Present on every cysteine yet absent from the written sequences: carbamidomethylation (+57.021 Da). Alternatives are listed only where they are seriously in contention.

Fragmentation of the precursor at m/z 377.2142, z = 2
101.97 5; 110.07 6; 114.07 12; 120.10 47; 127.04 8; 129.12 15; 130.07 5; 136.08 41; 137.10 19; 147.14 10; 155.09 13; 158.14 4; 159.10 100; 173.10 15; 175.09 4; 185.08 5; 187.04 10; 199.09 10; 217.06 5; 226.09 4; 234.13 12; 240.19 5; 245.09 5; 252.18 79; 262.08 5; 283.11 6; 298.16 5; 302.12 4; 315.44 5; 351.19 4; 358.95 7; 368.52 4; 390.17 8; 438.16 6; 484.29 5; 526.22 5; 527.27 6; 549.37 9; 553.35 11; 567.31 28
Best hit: SVESVPK[+8.0142]
P(correct): 0.99
Modified residues: a heavy SILAC label on K7 | Elemental formula: C26[13C]6H56N6[15N]2O12 | Theoretical neutral mass: 752.4160 Da | Matched intensity: 49% | Cleavages seen: 5 of 6 | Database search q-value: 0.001 | Protein: Alcohol dehydrogenase class-3 (ADH5, P11766) | Protein positions: 324-330 | Taxon: Homo sapiens | Measured neutral mass: 752.414 Da | Order taken from the database: S1-V2
Fragment ions: y1 = 155.09, a2 = 159.10, b2 = 187.04, y2-18 = 234.13, y2 = 252.18, b3-18 = 298.16, y3 = 351.19, y4 = 438.16, b5-18 = 484.29, y5-18 = 549.37, y5 = 567.31

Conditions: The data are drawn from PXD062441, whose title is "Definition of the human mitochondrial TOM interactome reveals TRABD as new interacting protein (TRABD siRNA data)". Sample origin: Homo sapiens. Peptides were generated by digestion with trypsin. Spectra from Orbitrap Ascend, fragmentation method HCD. MS2 resolution: low (0.5 m/z tolerance).